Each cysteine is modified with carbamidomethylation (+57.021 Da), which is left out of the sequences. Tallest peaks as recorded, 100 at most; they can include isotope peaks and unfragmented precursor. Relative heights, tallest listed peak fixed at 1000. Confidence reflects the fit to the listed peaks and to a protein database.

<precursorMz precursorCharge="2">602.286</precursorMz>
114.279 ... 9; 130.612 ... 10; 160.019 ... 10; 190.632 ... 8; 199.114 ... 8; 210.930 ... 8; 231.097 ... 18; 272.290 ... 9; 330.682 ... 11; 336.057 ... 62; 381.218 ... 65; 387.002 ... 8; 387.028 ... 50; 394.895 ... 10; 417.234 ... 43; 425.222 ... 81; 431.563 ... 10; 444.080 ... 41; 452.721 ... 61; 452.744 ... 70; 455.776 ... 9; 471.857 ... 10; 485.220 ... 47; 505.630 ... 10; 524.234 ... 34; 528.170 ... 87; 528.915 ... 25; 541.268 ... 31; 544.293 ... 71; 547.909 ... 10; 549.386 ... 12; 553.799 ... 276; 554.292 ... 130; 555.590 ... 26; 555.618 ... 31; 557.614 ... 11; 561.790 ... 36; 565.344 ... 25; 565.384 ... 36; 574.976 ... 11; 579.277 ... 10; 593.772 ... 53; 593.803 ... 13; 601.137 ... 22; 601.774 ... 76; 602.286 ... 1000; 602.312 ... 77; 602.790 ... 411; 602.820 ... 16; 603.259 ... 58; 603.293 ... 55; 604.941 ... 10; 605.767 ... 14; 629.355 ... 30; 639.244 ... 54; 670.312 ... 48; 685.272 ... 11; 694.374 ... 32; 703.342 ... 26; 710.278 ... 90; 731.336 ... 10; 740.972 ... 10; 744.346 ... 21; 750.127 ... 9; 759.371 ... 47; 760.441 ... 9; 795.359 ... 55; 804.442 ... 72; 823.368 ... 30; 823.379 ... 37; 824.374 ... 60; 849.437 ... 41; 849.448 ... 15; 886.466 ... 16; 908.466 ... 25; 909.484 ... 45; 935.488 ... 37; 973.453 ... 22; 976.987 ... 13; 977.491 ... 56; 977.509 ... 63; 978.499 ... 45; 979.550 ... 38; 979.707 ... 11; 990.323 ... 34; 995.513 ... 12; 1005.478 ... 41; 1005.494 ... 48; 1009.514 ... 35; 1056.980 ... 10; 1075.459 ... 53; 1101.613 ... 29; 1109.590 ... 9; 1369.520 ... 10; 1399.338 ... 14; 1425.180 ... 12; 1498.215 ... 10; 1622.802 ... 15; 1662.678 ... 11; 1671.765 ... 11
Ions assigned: y3 = 381.218; y5 = 565.344; y6 = 694.374; y8 = 908.466; y9 = 1075.459; b5 = 639.244; b6 = 710.278; b7 = 823.368; y9-H3PO4 = 977.491; b5-H3PO4 = 541.268; precursor-NH3^2 = 593.772; precursor^2 = 602.286; precursor^2 13C = 602.790; precursor^2 13C2 = 603.293; y9-H3PO4 13C = 978.499
Proposed peptide: KS[Phospho]DVEAIFSK, secure, 99%
Modified residues: phosphorylation on S2 | Share of listed intensity explained: 43% | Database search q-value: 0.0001 | Precursor neutral mass: 1202.557 Da | Residues the ladder does not order: D3-V4, F8-K10

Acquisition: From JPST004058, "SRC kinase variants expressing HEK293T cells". The material is from Homo sapiens. Sample conditions: strain: HEK293T; material: cell lysate; extract: TiO2 phosphopeptide enrichment; genotype: GFP only (control). The sample was digested using trypsin.